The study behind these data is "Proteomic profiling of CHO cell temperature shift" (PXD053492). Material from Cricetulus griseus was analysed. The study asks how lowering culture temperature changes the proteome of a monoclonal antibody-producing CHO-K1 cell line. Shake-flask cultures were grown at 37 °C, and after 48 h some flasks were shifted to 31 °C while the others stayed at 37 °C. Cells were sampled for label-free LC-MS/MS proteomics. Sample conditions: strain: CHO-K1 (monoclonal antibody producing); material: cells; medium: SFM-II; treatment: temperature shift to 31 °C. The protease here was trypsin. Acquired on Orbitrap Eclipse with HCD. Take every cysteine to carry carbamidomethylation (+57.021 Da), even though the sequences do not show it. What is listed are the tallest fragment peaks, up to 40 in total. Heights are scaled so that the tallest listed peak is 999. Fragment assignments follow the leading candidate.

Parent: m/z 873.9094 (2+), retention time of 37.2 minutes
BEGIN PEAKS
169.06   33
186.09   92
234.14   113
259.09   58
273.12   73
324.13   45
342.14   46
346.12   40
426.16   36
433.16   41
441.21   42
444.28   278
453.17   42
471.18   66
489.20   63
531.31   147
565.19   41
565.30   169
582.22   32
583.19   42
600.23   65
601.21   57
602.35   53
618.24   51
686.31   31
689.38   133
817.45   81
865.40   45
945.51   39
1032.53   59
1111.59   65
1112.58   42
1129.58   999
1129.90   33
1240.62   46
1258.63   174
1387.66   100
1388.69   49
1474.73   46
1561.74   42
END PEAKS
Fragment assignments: y2 +SK (234.14) | y4 +PL (444.28) | y5 +S (531.31) | y6 +A (602.35) | y7 +S (689.38) | y8 +Q (817.45) | y9 +Q (945.51) | y10 +S (1032.53) | y11 +P (1129.58) | y11++ (565.30) | y12 +E (1258.63) | y13 +E (1387.66) | y14 +S (1474.73) | y15 +S (1561.74) | b2 +AN (186.09) | b3 +S (273.12) | b5 +SE (489.20) | b6 +E (618.24) | y11-H2O (1111.59) | y11-NH3 (1112.58) | y12-H2O (1240.62) | b2-NH3 (169.06) | b4-H2O (342.14) | b5-H2O (471.18) | b6-H2O (600.23) | b6-NH3 (601.21) | precursor-NH3++ (865.40) | internal EE (259.09) | internal SEE (346.12) | internal SSEE (433.16) | internal PSQQ (441.21)
Assignment: ANSSEEPSQQSASPLSK
Confidence: near certain, 99%
Not ruled out: none
Share of listed intensity explained: 90%
Bond coverage: 13 of 16
Protein match: PDZ and LIM domain 5 (Pdlim5, A0A8C2N3Z8)
Protein positions: 306-322
Observed mass: 1745.804 Da
Order taken from the database: A1-N2, P14-L15, S16-K17